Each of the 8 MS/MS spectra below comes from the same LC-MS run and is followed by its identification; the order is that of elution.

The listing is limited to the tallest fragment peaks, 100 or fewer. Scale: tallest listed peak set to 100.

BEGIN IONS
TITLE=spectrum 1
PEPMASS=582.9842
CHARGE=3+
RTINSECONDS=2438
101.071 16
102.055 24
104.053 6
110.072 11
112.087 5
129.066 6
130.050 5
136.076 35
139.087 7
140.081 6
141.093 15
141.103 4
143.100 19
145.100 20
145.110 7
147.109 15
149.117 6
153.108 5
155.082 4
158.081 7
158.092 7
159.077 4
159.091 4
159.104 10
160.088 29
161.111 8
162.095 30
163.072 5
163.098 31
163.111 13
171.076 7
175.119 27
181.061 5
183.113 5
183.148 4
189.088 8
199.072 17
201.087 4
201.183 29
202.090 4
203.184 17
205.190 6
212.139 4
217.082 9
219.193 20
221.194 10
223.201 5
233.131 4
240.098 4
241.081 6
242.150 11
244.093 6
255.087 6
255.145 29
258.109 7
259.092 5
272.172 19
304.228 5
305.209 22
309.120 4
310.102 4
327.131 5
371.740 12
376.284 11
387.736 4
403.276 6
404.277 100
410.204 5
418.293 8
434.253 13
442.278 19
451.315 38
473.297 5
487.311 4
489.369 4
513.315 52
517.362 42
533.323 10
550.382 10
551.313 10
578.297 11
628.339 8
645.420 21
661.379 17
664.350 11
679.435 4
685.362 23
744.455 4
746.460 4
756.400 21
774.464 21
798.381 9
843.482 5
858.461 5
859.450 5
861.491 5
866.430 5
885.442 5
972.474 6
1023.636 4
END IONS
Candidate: [+304.2054]-VIQESEAGDAGLPR as its M+1 isotope, 99%
Precursor neutral mass: 1745.931 Da (M+1 peak)
Fragment annotation: 404.277 = b1; 513.315 = y5; 517.362 = b2; 255.145 = y2-NH3; 175.119 = y1; 102.055 = imm(E); 685.362 = y7; 774.464 = b4; 756.400 = y8; 645.420 = b3; 272.172 = y2; 442.278 = y4; 101.071 = imm(Q); 376.284 = a1; 242.150 = int AGL; 628.339 = y6; 158.092 = y1-NH3; 258.109 = int EAG; 972.474 = y10; 244.093 = int AGD; 861.491 = b5; 885.442 = y9; 843.482 = b5-H2O; 112.087 = imm(R-NH3); 489.369 = a2; 240.098 = int EAG-H2O

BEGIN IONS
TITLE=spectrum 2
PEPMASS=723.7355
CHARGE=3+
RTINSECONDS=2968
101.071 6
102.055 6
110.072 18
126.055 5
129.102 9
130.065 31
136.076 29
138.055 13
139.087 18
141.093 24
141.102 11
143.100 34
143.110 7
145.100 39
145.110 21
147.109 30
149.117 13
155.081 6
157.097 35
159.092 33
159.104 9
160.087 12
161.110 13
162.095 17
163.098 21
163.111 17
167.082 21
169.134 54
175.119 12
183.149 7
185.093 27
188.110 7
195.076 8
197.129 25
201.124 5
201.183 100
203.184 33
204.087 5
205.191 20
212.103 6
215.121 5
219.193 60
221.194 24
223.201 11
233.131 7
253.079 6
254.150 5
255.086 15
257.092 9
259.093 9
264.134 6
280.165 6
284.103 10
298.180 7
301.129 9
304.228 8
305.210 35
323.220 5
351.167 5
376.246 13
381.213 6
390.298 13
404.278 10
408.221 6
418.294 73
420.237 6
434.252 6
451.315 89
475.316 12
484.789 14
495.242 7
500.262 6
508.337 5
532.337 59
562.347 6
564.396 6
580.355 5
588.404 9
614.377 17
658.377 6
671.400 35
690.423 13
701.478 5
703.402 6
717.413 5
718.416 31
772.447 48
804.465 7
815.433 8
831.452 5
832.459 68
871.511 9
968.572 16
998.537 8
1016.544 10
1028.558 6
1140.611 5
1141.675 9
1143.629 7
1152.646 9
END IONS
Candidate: [+304.2054]-LNWNPSPSPVTGYK[+304.2054] as its M+1 isotope, 99%
Precursor neutral mass: 2168.185 Da (M+1 peak)
Fragment annotation: 451.315 = y1; 418.294 = b1; 832.459 = b4; 532.337 = b2; 772.447 = y4; 671.400 = y3; 305.210 = whole tag; 159.092 = imm(W); 718.416 = b3; 136.076 = imm(Y); 614.377 = y2; 968.572 = y6; 484.789 = y6²⁺; 690.423 = a3; 390.298 = a1; 1016.544 = b6; 1152.646 = y8; 871.511 = y5; 998.537 = b6-H2O; 815.433 = b4-NH3; 804.465 = a4; 381.213 = int PSPV

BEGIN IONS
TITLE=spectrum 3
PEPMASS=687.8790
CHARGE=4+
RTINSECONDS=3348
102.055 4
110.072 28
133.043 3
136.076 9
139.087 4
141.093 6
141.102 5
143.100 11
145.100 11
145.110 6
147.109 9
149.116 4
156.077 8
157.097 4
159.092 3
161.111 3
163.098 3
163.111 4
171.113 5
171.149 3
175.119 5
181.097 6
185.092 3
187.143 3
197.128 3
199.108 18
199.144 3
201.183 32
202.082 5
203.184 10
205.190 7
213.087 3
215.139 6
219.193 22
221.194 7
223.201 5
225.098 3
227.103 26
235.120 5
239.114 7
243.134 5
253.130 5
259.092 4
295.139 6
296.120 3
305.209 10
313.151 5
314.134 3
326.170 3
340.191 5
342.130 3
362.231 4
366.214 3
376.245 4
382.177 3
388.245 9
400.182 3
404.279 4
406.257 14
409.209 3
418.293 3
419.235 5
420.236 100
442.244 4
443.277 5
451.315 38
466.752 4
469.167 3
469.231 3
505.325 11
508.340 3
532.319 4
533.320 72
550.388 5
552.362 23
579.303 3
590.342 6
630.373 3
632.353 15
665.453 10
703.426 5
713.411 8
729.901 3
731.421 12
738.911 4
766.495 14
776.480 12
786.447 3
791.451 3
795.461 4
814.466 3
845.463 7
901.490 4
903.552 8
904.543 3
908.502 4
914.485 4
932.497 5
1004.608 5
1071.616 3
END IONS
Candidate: [+304.2054]-DIPTNSPELEETLTHTITK[+304.2054] as its M+1 isotope, 99%
Precursor neutral mass: 2747.487 Da (M+1 peak)
Fragment annotation: 420.236 = b1; 533.320 = b2; 451.315 = y1; 110.072 = imm(H); 227.103 = int PE; 552.362 = y2; 199.108 = int PT; 766.495 = y4; 731.421 = b4; 505.325 = a2; 305.209 = whole tag; 665.453 = y3; 903.552 = y5; 713.411 = b4-H2O; 845.463 = b5; 239.114 = int TH; 181.097 = int PT-H2O; 215.139 = int TL; 295.139 = int PTN-H2O; 1004.608 = y6; 243.134 = int EL; 313.151 = int PTN; 202.082 = int NS; 703.426 = a4; 443.277 = y5-H2O²⁺; 932.497 = b6; 171.113 = int PT-CO; 157.097 = int SP-CO; 795.461 = y11²⁺; 102.055 = imm(E); 914.485 = b6-H2O; 738.911 = y10²⁺; 908.502 = y13²⁺; 259.092 = int EE; 185.092 = int SP; 469.231 = int PELE; 729.901 = y10-H2O²⁺; 314.134 = int SPE; 786.447 = y11-H2O²⁺; 187.143 = int TL-CO; 400.182 = int PTNS; 630.373 = b3; 197.128 = int TL-H2O

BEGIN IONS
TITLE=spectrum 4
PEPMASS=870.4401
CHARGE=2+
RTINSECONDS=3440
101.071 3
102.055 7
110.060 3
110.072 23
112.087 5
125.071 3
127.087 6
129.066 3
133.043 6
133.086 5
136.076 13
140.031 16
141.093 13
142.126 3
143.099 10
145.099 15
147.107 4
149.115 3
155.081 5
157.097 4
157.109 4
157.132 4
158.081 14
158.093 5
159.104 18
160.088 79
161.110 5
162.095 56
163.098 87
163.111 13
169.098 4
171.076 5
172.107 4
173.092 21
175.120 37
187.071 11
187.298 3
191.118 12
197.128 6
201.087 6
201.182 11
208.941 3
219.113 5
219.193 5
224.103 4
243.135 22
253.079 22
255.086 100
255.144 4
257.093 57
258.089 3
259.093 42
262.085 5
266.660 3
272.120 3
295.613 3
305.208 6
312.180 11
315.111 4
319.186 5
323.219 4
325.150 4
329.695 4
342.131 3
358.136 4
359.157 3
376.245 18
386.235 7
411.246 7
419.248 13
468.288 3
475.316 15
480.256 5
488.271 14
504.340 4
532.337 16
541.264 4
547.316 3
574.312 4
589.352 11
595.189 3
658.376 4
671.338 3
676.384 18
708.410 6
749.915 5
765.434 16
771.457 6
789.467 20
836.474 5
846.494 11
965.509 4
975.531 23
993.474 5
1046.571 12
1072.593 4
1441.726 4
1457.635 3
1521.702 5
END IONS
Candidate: [+304.2054]-AVNSLGEATC[+57.0215]TAEL, 85%; none of these, 15%
Precursor neutral mass: 1738.866 Da
Termini: one end was not made by the enzyme
Fragment annotation: 975.531 = b7; 243.135 = y2-H2O; 789.467 = b5; 376.245 = b1; 676.384 = b4; 475.316 = b2; 1046.571 = b8; 846.494 = b6; 589.352 = b3; 102.055 = imm(E); 771.457 = b5-H2O; 133.043 = imm(C(cam)); 305.208 = whole tag; 658.376 = b4-H2O

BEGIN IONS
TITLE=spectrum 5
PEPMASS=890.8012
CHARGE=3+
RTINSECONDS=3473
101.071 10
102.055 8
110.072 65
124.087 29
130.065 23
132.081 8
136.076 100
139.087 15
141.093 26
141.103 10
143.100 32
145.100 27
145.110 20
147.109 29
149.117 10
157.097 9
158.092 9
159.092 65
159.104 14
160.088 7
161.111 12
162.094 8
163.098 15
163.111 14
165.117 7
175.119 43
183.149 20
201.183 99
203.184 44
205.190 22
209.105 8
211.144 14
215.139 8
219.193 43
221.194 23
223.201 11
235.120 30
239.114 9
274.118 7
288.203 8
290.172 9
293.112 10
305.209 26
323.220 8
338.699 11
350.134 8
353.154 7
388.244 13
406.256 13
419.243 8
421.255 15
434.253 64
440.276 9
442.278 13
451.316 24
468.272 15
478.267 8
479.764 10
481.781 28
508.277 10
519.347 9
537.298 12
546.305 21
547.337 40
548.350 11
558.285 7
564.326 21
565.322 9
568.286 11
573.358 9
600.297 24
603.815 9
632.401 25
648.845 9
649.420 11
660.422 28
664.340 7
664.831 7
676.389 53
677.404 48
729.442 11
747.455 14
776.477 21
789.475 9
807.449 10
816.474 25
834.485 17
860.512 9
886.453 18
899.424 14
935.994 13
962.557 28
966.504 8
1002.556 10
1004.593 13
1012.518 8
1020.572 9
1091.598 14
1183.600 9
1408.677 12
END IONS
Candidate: [+304.2054]-ELLSSWLQSDDEPEK[+304.2054]ER as its M+1 isotope, 98%
Precursor neutral mass: 2669.382 Da (M+1 peak)
Fragment annotation: 159.092 = imm(W); 434.253 = b1; 175.119 = y1; 547.337 = b2; 481.781 = y5²⁺; 962.557 = y5; 660.422 = b3; 816.474 = b5-H2O; 546.305 = y6²⁺; 834.485 = b5; 1091.598 = y6; 747.455 = b4; 406.256 = a1; 1408.677 = y9; 537.298 = y6-H2O²⁺; 729.442 = b4-H2O; 1002.556 = b6-H2O; 101.071 = imm(Q); 1020.572 = b6; 158.092 = y1-NH3; 603.815 = y7²⁺; 519.347 = a2; 1183.600 = b15²⁺; 102.055 = imm(E)

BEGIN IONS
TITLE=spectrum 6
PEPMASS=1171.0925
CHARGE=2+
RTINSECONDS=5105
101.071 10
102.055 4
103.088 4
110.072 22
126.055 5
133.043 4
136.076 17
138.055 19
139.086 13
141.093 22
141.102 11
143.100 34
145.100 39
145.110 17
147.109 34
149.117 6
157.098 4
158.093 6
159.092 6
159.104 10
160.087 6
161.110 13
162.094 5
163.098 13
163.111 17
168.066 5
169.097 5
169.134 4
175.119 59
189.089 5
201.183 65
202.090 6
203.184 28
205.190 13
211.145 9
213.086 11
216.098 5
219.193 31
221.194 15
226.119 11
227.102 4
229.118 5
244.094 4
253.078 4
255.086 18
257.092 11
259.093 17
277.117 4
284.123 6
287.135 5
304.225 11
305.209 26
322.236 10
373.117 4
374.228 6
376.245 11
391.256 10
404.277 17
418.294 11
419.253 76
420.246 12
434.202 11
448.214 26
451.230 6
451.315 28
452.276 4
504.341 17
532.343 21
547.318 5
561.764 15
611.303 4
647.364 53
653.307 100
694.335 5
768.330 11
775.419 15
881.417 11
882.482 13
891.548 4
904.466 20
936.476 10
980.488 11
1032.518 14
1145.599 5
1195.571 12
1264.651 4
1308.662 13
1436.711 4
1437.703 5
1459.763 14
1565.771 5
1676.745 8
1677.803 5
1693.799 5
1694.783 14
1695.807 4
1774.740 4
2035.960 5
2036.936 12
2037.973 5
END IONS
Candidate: [+304.2054]-NLDQEQLSQVLDAMFER as its M+1 isotope, 99%
Precursor neutral mass: 2340.170 Da (M+1 peak)
Fragment annotation: 653.307 = y5; 419.253 = b1; 175.119 = y1; 647.364 = b3; 305.209 = whole tag; 532.343 = b2; 904.466 = b5; 504.341 = a2; 775.419 = b4; 1032.518 = b6; 1459.763 = b10; 1308.662 = y11; 1195.571 = y10; 980.488 = y8; 768.330 = y6; 881.417 = y7; 434.202 = y3-NH3; 101.071 = imm(Q); 391.256 = a1; 451.230 = y3; 158.093 = y1-NH3; 1693.799 = y14; 1565.771 = y13; 1145.599 = b7; 1437.703 = y12 M+1; 287.135 = y2-NH3; 1436.711 = y12; 102.055 = imm(E)

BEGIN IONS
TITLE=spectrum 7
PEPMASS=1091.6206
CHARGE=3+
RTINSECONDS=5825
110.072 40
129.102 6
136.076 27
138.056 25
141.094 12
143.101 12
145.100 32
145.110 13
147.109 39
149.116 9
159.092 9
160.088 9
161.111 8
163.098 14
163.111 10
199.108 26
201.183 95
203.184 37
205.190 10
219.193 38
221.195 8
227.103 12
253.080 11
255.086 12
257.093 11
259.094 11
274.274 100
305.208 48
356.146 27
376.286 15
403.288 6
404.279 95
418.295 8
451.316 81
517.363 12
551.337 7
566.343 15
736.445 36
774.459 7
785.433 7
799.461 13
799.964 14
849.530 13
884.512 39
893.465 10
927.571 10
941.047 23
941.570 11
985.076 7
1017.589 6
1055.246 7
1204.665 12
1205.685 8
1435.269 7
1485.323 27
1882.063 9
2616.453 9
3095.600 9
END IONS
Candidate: [+304.2054]-VIQELRPTLNELGISTPEELGLDK[+304.2054], 90%
Precursor neutral mass: 3271.840 Da
Termini: one end was not made by the enzyme
Fragment annotation: 404.279 = b1; 451.316 = y1; 305.208 = whole tag; 884.512 = b13²⁺; 736.445 = y4; 941.047 = b14²⁺; 376.286 = a1; 566.343 = y2; 799.964 = b11²⁺ M+1; 799.461 = b11²⁺; 849.530 = y5; 1204.665 = y8; 517.363 = b2; 1435.269 = y23²⁺; 774.459 = b4

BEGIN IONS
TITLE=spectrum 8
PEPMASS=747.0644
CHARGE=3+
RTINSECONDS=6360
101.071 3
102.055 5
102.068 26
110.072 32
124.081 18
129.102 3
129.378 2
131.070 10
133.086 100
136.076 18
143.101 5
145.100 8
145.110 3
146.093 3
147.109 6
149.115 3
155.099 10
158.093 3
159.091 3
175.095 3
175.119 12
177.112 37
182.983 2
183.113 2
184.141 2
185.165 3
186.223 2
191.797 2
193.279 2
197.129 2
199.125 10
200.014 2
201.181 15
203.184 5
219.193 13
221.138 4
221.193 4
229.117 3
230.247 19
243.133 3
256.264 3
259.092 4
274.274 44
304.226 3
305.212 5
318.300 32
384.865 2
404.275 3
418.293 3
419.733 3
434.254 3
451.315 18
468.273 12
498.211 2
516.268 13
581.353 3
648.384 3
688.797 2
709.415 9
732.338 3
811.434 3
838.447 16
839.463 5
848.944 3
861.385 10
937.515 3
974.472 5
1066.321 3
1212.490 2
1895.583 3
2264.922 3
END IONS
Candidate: [+304.2054]-YLQEVIDVLETDGHFR as its M+1 isotope, 99%
Precursor neutral mass: 2238.171 Da (M+1 peak)
Fragment annotation: 110.072 = imm(H); 136.076 = imm(Y); 838.447 = b4; 516.268 = y4; 175.119 = y1; 468.273 = b1; 861.385 = y7; 709.415 = b3; 102.055 = imm(E); 974.472 = y8; 305.212 = whole tag; 581.353 = b2; 732.338 = y6; 937.515 = b5; 158.093 = y1-NH3; 101.071 = imm(Q)

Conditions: Organism(s): Homo sapiens. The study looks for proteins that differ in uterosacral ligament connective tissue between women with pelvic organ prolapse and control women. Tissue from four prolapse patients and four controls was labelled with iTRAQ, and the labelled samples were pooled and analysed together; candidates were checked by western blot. Sample conditions: material: uterosacral ligament connective tissue. The proteins had been digested by trypsin. Data acquired on Q Exactive.